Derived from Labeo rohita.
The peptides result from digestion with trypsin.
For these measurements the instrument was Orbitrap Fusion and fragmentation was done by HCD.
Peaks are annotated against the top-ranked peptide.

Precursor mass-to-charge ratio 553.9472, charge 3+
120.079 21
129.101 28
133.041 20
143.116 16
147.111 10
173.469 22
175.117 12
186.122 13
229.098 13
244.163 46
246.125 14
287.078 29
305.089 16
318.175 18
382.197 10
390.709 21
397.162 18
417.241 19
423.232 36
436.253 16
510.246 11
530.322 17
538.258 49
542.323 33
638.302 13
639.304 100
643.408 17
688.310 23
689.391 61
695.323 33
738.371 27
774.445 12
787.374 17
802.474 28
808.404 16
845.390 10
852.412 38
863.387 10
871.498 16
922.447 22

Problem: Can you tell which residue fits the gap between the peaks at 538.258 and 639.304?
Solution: A difference of 101.046 is observed; it matches threonine (T), residue mass 101.048.

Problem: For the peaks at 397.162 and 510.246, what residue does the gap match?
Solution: The distance between the peaks is 113.084, which fits the residue mass of leucine or isoleucine (L/I), 113.084.

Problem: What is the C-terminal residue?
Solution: Residue: arginine (R).

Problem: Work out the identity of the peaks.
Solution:
mz,ion
639.304,y5
538.258,y4
852.412,y7
423.232,y3
695.323,b6
738.371,y6
922.447,b8
120.079,imm F
133.041,imm C(cam)
397.162,b3
808.404,b7
638.302,b5
175.117,y1
510.246,b4

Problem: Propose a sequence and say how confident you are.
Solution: VC[+57.0215]HLQGINVTDFTR (near certain)